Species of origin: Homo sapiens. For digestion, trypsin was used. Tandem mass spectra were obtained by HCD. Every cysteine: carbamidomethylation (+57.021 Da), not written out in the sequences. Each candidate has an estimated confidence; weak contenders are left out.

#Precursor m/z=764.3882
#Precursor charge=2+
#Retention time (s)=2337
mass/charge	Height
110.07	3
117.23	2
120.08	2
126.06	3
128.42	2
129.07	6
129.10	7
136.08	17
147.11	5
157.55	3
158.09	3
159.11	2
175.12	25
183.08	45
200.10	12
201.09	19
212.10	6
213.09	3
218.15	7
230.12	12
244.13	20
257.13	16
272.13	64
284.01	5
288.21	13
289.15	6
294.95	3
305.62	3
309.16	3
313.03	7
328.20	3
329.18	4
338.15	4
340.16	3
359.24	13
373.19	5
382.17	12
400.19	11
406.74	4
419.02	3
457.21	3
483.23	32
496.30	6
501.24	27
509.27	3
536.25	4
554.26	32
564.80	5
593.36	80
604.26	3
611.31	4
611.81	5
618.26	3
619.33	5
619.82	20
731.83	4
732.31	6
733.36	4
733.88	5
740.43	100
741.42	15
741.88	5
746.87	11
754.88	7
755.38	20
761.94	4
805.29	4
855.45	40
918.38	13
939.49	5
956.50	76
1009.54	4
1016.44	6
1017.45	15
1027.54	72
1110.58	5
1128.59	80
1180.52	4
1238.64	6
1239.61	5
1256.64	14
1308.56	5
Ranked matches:
1. [+42.0106]-TGAQTATDFPHAIR 0.99
PTMs: acetylation on the N-terminus
Formula: C66H102N20O22
Precursor error: +9.2 ppm
Backbone bonds with an ion: 12 of 13
Source protein: Aminopeptidase O (AOPEP, Q8N6M6)
Protein's organism: Homo sapiens
Neutral mass: 1526.762 Da
Stretches of unproven order: T1-G2
Marked peaks:
ion	m/z
imm(H)	110.07
imm(F)	120.08
internal GA	129.07
y1-NH3	158.09
y1	175.12
b2-H2O	183.08
internal AQ	200.10
b2	201.09
internal QT-H2O	212.10
internal QT	230.12
a3	244.13
internal GAQ	257.13
b3	272.13
y2	288.21
y3	359.24
b4-H2O	382.17
b4	400.19
b5-H2O	483.23
y4	496.30
b5	501.24
b6-H2O	554.26
y10 2+	564.80
y5	593.36
y11-H2O 2+	619.82
y6	740.43
precursor-H2O 2+	755.38
y7	855.45
y8	956.50
y9-H2O	1009.54
y9	1027.54
y10-H2O	1110.58
y10	1128.59
y11-H2O	1238.64
y11-NH3	1239.61
y11	1256.64